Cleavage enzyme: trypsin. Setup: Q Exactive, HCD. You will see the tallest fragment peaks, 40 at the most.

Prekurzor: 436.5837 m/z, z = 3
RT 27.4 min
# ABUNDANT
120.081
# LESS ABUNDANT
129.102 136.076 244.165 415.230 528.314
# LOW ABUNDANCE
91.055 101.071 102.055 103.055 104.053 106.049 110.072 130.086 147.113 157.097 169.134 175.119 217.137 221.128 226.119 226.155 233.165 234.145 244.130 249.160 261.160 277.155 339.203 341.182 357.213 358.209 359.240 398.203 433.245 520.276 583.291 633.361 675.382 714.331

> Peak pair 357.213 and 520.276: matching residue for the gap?
That is a gap of 163.063, so it matches tyrosine (Y) (residue mass 163.063).

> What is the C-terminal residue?
Lysine, symbol K.

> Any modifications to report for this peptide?
No, none to report.

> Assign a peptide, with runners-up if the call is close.
DKLYLFIGNPK [confident, 99%]

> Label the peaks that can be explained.
120.081 = Imm-F; 129.102 = y1-H2O; 130.086 = y1-NH3; 136.076 = Imm-Y; 147.113 = y1; 226.119 = b2-H2O; 226.155 = y2-H2O; 233.165 = internal LF-CO; 244.130 = b2; 244.165 = y2; 249.160 = internal LY-CO; 261.160 = internal LF; 277.155 = internal LY; 339.203 = b3-H2O; 341.182 = y3-NH3; 357.213 = b3; 358.209 = y3; 398.203 = y4-NH3; 415.230 = y4; 520.276 = b4; 528.314 = y5; 633.361 = b5; 675.382 = y6

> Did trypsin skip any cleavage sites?
1 found, after K2.

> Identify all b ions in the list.
b2, b3, b4 and b5.